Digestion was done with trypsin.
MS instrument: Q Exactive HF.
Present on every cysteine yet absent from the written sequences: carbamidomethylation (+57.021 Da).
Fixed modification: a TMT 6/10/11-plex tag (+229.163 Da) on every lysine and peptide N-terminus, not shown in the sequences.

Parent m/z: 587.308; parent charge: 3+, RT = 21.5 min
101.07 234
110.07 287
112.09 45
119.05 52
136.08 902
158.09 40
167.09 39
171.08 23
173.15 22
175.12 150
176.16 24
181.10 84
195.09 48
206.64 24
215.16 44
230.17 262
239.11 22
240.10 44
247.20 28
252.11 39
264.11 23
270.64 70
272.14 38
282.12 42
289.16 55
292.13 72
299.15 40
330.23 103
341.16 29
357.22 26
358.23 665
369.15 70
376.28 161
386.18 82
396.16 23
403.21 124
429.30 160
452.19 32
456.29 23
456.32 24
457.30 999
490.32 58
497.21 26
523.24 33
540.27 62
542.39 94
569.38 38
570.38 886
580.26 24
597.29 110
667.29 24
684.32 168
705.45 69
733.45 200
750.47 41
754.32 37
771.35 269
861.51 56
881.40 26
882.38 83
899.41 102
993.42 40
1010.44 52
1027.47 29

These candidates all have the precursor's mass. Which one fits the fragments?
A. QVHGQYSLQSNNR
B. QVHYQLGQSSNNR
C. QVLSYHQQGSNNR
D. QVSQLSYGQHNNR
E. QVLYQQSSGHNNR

Choose E, QVLYQQSSGHNNR. Matched b and y ions by option: 5 for A, 5 for B, 6 for C, 7 for D and 17 for E.

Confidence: near certain
Fragment ions: 175.12 [y1], 289.16 [y2], 403.21 [y3], 540.27 [y4], 270.64 [y4++], 597.29 [y5], 299.15 [y5++], 684.32 [y6], 771.35 [y7], 386.18 [y7++], 899.41 [y8], 1027.47 [y9], 358.23 [b1], 457.30 [b2], 570.38 [b3], 733.45 [b4], 861.51 [b5], 158.09 [y1-NH3], 272.14 [y2-NH3], 523.24 [y4-NH3], 580.26 [y5-NH3], 667.29 [y6-NH3], 754.32 [y7-NH3], 881.40 [y8-H2O], 882.38 [y8-NH3], 1010.44 [y9-NH3], 330.23 [a1], 429.30 [a2], 542.39 [a3], 705.45 [a4], 167.09 [int GH-CO], 195.09 [int GH], 252.11 [int HN], 264.11 [int SGH-H2O], 282.12 [int SGH], 292.13 [int YQ], 369.15 [int SSGH], 396.16 [int SGHN], 101.07 [Imm-Q], 110.07 [Imm-H], 112.09 [Imm-R-NH3], 136.08 [Imm-Y], 230.17 [whole tag]